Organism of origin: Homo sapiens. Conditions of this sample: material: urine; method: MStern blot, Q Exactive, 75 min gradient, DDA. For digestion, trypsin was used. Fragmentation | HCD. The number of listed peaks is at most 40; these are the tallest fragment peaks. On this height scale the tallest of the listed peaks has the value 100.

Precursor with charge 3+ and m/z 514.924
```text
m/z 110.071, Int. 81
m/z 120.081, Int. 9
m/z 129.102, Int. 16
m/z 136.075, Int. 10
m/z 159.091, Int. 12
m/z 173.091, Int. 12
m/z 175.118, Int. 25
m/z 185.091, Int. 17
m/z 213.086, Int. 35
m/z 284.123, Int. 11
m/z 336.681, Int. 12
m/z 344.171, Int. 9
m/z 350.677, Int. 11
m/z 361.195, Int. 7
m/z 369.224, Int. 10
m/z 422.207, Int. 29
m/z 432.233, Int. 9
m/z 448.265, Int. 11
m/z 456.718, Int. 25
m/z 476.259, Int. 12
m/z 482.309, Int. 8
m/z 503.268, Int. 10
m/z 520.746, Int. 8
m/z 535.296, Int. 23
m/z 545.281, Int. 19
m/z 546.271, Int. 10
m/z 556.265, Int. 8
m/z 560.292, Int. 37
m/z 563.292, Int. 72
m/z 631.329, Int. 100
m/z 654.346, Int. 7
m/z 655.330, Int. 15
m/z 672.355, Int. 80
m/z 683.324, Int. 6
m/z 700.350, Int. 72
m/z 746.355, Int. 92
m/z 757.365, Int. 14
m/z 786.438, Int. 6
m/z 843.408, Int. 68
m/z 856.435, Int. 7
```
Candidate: RYGVSHPDAGAAWR (prob. 0.99)
Modified residues: none; Monoisotopic mass: 1541.7488 Da; Protein match: Alpha-N-acetylglucosaminidase (NAGLU, P54802); Precursor neutral mass: 1541.750 Da; Order taken from the database: R1-V4
Assignments: 631.33 y6 | 746.36 y7 | 110.07 Imm-H | 672.36 a6 | 563.29 b5 | 700.35 b6 | 843.41 y8 | 560.29 y5 | 213.09 internal-PD | 422.21 y8²⁺ | 175.12 y1 | 456.72 b8²⁺ | 535.30 a5 | 545.28 b5-H2O | 185.09 internal-PD-CO | 476.26 b4 | 159.09 Imm-W | 448.27 a4 | 284.12 internal-PDA | 350.68 b6²⁺ | 503.27 y4 | 136.08 Imm-Y | 344.17 y2-NH3 | 432.23 y3 | 556.27 b11²⁺ | 520.75 b10²⁺ | 361.20 y2 | 683.32 b6-NH3